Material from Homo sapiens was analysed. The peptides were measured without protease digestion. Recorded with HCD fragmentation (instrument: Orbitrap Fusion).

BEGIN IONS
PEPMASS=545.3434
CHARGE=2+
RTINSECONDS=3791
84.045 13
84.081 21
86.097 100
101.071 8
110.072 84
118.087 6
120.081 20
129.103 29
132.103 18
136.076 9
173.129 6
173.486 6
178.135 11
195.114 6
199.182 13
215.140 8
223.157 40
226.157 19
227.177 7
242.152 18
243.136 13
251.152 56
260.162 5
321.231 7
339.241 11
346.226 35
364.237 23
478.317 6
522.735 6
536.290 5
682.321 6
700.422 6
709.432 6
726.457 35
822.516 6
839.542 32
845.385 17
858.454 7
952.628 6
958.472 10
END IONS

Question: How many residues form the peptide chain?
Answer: The peptide has 9 residues.

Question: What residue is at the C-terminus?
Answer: Leucine or isoleucine, i.e. L/I.

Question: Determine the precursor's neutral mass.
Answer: 1088.672 Da, i.e. (m/z − 1.00728) × 2.

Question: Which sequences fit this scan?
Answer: HLLPKLQQL [very high]

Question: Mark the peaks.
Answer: 86.097: immonium L/I, 110.072: immonium H, 251.152: b2, 223.157: a2, 346.226: b3-18, 726.457: y6, 839.542: y7, 364.237: b3, 84.081: immonium K-17, 226.157: int PK, 132.103: y1, 242.152: y2-18, 243.136: y2-17, 84.045: immonium Q-17, 199.182: int LL-28, 339.241: int LPK, 101.071: immonium Q, 227.177: int LL, 952.628: y8, 709.432: y6-17, 822.516: y7-17, 260.162: y2

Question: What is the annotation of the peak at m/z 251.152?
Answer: m/z 251.152 corresponds to b2, i.e. the first 2 residues (HL), charge 1+.